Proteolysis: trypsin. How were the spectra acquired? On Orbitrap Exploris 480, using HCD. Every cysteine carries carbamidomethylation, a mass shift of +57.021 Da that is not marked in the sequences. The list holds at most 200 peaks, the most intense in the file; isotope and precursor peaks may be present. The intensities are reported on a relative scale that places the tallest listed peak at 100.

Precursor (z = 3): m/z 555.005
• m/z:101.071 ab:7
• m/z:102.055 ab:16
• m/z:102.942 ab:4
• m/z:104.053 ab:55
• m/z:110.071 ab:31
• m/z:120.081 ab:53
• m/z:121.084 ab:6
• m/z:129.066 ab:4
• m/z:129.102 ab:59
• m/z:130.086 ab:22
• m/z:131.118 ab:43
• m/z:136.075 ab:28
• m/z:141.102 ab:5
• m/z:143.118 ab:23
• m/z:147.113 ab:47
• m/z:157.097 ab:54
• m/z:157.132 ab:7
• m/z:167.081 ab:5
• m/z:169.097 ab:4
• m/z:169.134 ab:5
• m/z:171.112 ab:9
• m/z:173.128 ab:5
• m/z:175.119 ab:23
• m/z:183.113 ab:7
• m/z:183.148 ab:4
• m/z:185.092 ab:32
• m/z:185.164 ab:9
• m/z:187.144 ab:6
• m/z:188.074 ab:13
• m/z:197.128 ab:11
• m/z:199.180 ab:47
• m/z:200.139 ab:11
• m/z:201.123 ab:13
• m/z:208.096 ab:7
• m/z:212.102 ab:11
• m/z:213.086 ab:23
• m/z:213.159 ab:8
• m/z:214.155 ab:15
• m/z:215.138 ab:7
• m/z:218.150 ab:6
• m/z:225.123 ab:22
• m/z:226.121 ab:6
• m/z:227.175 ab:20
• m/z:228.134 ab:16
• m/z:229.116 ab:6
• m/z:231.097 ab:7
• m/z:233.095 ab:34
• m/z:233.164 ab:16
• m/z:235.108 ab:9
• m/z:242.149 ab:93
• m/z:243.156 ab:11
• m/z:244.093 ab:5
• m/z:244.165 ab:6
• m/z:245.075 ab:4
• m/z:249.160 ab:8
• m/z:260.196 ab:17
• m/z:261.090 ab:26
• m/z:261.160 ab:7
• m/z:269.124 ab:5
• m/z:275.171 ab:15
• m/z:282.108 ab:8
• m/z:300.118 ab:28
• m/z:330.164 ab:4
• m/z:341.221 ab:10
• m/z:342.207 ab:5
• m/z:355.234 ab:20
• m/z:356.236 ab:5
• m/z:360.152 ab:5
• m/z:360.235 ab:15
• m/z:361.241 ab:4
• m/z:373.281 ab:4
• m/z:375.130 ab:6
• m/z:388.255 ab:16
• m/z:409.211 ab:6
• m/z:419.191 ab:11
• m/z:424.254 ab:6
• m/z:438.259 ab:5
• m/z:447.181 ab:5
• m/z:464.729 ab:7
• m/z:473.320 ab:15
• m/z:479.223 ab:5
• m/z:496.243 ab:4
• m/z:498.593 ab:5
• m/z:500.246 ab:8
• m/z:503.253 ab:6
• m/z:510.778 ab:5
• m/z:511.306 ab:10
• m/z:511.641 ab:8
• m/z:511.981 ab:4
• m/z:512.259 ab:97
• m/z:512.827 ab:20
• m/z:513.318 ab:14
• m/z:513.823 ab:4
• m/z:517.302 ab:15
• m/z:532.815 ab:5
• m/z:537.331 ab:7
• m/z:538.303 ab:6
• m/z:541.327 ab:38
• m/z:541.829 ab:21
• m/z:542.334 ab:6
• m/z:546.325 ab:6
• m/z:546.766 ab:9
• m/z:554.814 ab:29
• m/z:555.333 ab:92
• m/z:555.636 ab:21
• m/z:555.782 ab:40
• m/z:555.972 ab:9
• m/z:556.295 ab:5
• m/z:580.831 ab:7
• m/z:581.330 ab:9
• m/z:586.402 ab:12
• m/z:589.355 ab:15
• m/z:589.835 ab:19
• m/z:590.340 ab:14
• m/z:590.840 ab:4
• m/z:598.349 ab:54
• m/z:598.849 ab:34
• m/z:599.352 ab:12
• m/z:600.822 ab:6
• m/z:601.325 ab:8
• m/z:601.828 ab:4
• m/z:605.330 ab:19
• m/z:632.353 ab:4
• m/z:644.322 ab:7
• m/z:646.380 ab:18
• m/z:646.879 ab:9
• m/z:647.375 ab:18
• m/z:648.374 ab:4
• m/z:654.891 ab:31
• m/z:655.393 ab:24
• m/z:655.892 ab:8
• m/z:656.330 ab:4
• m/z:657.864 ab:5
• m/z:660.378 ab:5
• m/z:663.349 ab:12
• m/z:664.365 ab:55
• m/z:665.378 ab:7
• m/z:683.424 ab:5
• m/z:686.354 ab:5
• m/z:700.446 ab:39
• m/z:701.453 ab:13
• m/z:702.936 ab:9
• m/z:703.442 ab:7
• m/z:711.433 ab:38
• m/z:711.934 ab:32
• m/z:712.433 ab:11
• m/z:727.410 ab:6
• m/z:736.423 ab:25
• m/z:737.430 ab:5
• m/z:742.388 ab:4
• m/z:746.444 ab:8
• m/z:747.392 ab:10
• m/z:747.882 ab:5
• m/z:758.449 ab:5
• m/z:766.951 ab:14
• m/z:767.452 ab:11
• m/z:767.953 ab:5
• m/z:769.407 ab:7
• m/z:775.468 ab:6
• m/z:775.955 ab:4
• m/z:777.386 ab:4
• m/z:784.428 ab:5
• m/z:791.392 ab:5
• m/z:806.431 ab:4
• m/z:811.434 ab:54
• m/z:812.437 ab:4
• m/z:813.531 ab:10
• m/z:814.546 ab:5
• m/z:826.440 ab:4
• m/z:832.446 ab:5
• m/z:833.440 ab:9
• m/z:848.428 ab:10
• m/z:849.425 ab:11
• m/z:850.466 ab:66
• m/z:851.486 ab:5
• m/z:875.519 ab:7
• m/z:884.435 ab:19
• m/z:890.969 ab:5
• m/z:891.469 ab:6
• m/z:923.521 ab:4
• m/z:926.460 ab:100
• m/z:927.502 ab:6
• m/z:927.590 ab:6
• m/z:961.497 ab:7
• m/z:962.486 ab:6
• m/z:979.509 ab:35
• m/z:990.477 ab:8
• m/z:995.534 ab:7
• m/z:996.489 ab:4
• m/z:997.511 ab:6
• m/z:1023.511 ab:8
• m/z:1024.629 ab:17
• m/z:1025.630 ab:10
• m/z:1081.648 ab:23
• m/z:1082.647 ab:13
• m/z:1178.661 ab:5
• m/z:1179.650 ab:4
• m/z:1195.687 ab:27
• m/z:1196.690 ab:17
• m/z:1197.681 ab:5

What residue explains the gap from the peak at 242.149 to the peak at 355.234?
The spacing comes out at 113.085. That corresponds to leucine or isoleucine (L/I), residue mass 113.084.

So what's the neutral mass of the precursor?
First m/z − 1.00728, then × 3: 1661.993 Da.

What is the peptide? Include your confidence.
  IQIINGPNINLLGKR [high]
  IQIINGPNLNLLGKR [very low]
Mass alone cannot separate the I and L versions.

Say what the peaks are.
b2 at 242.149; y11^2+ at 598.349; y6 at 700.446; y13^2+ at 711.433; y10^2+ at 541.327; y11^2+ M+1 at 598.849; y13^2+ M+1 at 711.934; y12^2+ at 654.891; y11 at 1195.687; y12^2+ M+1 at 655.393; y10 at 1081.648; y1 at 175.119; b2-17 at 225.123; y10^2+ M+1 at 541.829; b3 at 355.234; y11-17^2+ at 589.835; y12-17^2+ at 646.380; y11 M+1 at 1196.690; y9 at 1024.629; y3 at 360.235; a2 at 214.155; y4 at 473.320; y14-17^2+ at 766.951; y11-17^2+ M+1 at 590.340; y6 M+1 at 701.453; y10 M+1 at 1082.647; y11^2+ M+2 at 599.352; y5 at 586.402; y13^2+ M+2 at 712.433; y14-17^2+ M+1 at 767.452; b2 M+1 at 243.156; y7 at 813.531; internal-IIN at 341.221; y9 M+1 at 1025.630; y12-17^2+ M+1 at 646.879; y12^2+ M+2 at 655.892; Q immonium at 101.071; y10^2+ M+2 at 542.334; y14^2+ at 775.468; y14-17^2+ M+2 at 767.953; y11-17 at 1178.661; y10-17^2+ at 532.815; y6-17 at 683.424; internal-NGP at 269.124; b3 M+1 at 356.236; y3 M+1 at 361.241; y11-17^2+ M+2 at 590.840
Probable second peptide in the scan: SPDFFELGAK/2 at m/z 555.78, with y1 at 147.113; b2 at 185.092; y2 at 218.150; y3 at 275.171; b3 at 300.118; y4 at 388.255; y5 at 517.302; y6 at 664.365; y7 at 811.434; y8 at 926.460; y9 at 1023.511